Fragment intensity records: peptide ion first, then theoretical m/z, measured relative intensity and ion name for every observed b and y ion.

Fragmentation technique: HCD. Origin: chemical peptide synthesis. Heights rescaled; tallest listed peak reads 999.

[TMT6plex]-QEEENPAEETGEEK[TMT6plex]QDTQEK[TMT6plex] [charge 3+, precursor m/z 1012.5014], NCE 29
> 1151.540 999 = b16(2+)
> 734.425 839 = y4
> 859.399 779 = b5
> 1089.052 739 = y15(2+)
> 376.276 410 = y1
> 1330.614 370 = b19(2+)
> 875.965 350 = y11(2+)
> 745.357 340 = b4
> 667.888 330 = y7(2+)
> 1146.074 330 = y16(2+)
> 1339.638 320 = y19(2+)
> 732.409 290 = y8(2+)
> 358.229 270 = b1
> 825.441 250 = y10(2+)
> 940.486 250 = y12(2+)
> 1156.532 250 = b8
> 487.271 240 = b2
> 616.314 230 = b3
> 849.452 220 = y5
> 1094.026 220 = b15(2+)
> 1210.595 220 = y17(2+)
> 1275.116 210 = y18(2+)
> 1285.575 190 = b9
> 1029.997 180 = b14(2+)
> 977.510 170 = y6
> 1005.007 150 = y13(2+)
> 1266.093 140 = b18(2+)
> 505.318 130 = y2
> 1027.489 130 = b7
> 1701.729 110 = b13
> 1202.064 100 = b17(2+)
> 1572.686 100 = b12
> 1386.622 90 = b10
> 633.377 80 = y3
> 796.930 80 = y9(2+)
> 1443.644 80 = b11
> 1649.875 80 = y10
> 956.452 70 = b6
> 1334.768 70 = y7
> 1463.811 70 = y8
> 1592.853 40 = y9
> 1750.922 40 = y11

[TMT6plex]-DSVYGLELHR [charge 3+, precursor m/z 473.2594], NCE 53
> 432.229 999 = b2
> 345.197 969 = b1
> 175.119 539 = y1
> 531.298 230 = b3
> 312.178 120 = y2
> 425.262 100 = y3
> 554.305 50 = y4
> 694.361 40 = b4
> 156.593 30 = y2(2+)
> 537.291 20 = y9(2+)
> 724.410 20 = y6
> 751.382 20 = b5

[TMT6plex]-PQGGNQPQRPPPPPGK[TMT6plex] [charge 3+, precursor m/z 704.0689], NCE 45
> 627.403 999 = y4
> 724.456 659 = y5
> 530.350 589 = y3
> 811.426 490 = b6
> 683.367 390 = b5
> 455.282 280 = b2
> 376.276 260 = y1
> 314.205 170 = y4(2+)
> 569.324 170 = b4
> 821.508 170 = y6
> 1036.537 160 = b8
> 433.297 130 = y2
> 596.823 120 = b9(2+)
> 362.731 100 = y5(2+)
> 265.679 80 = y3(2+)
> 645.349 80 = b10(2+)
> 918.561 60 = y7
> 1299.773 60 = y10
> 512.303 50 = b3

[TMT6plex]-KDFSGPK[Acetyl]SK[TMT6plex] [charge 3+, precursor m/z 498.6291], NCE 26
> 365.737 999 = y4(2+)
> 463.308 589 = y2
> 394.247 519 = y5(2+)
> 764.414 310 = b5
> 707.393 260 = b4
> 376.276 200 = y1
> 473.292 160 = b2
> 620.361 140 = b3
> 730.466 120 = y4
> 633.413 110 = y3
> 437.763 80 = y6(2+)
> 516.290 70 = b7(2+)
> 787.488 40 = y5
> 317.210 30 = y3(2+)
> 382.711 20 = b5(2+)
> 559.806 20 = b8(2+)
> 354.200 10 = b4(2+)
> 431.237 10 = b6(2+)
> 511.298 10 = y7(2+)

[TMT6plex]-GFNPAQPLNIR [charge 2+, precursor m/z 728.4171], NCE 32
> 844.451 999 = b6
> 548.303 829 = b3
> 908.531 789 = y8
> 175.119 450 = y1
> 612.383 430 = y5
> 716.393 340 = b5
> 1022.574 300 = y9
> 434.260 280 = b2
> 287.192 210 = b1
> 1169.643 180 = y10
> 1168.631 150 = b9
> 1281.715 150 = b10
> 811.478 140 = y7
> 740.441 130 = y6
> 1054.588 110 = b8
> 288.203 90 = y2
> 645.356 90 = b4
> 402.246 60 = y3
> 454.769 20 = y8(2+)
> 515.330 20 = y4
> 941.504 20 = b7

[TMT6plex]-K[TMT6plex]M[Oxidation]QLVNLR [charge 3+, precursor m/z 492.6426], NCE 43
> 175.119 999 = y1
> 294.218 210 = b1(2+)
> 431.765 200 = b3(2+)
> 501.314 170 = y4
> 488.307 150 = b4(2+)
> 614.398 140 = y5
> 288.203 110 = y2
> 402.246 100 = y3
> 742.457 100 = y6
> 367.735 60 = b2(2+)
> 594.862 60 = b6(2+)
> 537.841 40 = b5(2+)
> 651.404 10 = b7(2+)